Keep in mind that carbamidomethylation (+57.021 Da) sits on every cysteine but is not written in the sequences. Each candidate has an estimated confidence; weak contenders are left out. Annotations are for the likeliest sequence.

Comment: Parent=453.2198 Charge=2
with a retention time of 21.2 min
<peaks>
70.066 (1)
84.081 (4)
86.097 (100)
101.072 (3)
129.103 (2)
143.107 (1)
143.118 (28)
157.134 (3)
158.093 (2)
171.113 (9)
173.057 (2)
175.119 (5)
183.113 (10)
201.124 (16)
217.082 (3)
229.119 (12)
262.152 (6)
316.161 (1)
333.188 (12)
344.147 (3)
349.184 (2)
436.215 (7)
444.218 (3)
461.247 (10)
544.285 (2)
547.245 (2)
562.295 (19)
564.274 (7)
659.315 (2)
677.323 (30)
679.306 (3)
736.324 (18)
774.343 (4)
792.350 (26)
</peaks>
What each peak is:
175.119	y1 +R
262.152	y2 +S
333.188	y3 +A
461.247	y4 +Q
562.295	y5 +T
677.323	y6 +D
792.350	y7 +D
229.119	b2 +LD
344.147	b3 +D
158.093	y1-NH3
316.161	y3-NH3
544.285	y5-H2O
659.315	y6-H2O
774.343	y7-H2O
201.124	a2
444.218	prec-H2O^2
217.082	DT internal
86.097	imm L/I
101.072	imm Q
Candidates, best first:
* LDDTQASR (very high, 99%)
Chemical formula: C35H60N12O16 | Calculated monoisotopic mass: 904.4250 Da | Error: +0.0 ppm | Bond coverage: 7 of 7 | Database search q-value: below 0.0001 | From protein: THO complex subunit 1 (Thoc1, Q8R3N6) | Protein's organism: Mus musculus

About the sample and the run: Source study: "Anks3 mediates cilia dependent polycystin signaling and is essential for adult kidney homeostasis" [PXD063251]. The biological material was derived from Mus musculus. Anti-Anks3 immunoprecipitation with Protein G magnetic beads; SDS-PAGE, 75 kDa band excised, in-gel reduction, alkylation and trypsin digestion; nanoACQUITY C18 nanoLC, Orbitrap HCD MS/MS, label-free quantitation, triplicate injections. Recorded for this sample: strain: Pkd1 flox/flox; Pax8rtTA; TetOCre; material: primary kidney cell culture; extract: anti-Anks3 immunoprecipitate, 75 kDa gel band. The protease used was trypsin. The peptides were measured on Q Exactive Plus.